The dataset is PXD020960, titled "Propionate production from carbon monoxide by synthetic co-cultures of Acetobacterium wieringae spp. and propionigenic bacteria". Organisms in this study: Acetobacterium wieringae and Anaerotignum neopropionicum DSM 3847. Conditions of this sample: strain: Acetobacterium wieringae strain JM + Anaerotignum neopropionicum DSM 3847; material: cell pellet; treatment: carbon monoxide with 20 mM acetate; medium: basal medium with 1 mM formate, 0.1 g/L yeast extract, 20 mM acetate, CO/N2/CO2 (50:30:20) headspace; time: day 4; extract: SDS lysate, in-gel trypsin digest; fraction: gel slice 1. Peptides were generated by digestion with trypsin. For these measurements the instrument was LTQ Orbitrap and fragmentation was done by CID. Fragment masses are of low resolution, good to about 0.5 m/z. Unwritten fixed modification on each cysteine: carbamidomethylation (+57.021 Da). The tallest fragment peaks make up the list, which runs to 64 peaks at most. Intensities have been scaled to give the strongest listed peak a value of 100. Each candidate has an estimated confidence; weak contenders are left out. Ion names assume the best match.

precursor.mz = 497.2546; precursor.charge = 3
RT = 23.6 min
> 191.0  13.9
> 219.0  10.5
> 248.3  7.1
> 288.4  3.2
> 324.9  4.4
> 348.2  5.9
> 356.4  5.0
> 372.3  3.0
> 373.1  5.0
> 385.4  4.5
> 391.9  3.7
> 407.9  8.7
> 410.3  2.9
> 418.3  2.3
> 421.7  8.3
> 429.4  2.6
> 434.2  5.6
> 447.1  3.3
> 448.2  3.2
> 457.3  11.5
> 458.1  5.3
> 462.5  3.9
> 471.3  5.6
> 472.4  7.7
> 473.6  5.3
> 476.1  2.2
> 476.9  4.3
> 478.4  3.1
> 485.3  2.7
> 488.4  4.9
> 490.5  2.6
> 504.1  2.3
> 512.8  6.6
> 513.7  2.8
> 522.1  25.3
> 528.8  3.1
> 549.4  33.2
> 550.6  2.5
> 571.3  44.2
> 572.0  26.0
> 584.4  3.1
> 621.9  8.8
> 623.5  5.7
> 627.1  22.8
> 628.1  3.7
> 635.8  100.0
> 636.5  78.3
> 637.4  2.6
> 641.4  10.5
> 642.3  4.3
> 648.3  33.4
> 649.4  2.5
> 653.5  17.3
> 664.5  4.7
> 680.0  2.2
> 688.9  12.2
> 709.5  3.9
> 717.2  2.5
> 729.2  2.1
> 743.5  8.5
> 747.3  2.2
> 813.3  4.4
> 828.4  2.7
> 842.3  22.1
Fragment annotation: y(2) (248.3), y(4) (434.2), y(5) (549.4), y(6) (648.3), y(6)^2 (324.9), y(7) (747.3), y(11)^2 (653.5), y(12)^2 (688.9), b(6) (743.5), b(7) (842.3), b(7)^2 (421.7), b(11)^2 (621.9), y(5) 13C (550.6), y(6) 13C (649.4)
Call: IAKEWDVVDADTK
Estimated confidence: 99%
Other contenders: none in contention
Chemical formula: C66H104N16O23
Calculated mass: 1488.7460 Da
Cleavages seen: 7 of 12
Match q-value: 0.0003
Precursor neutral mass: 1488.742 Da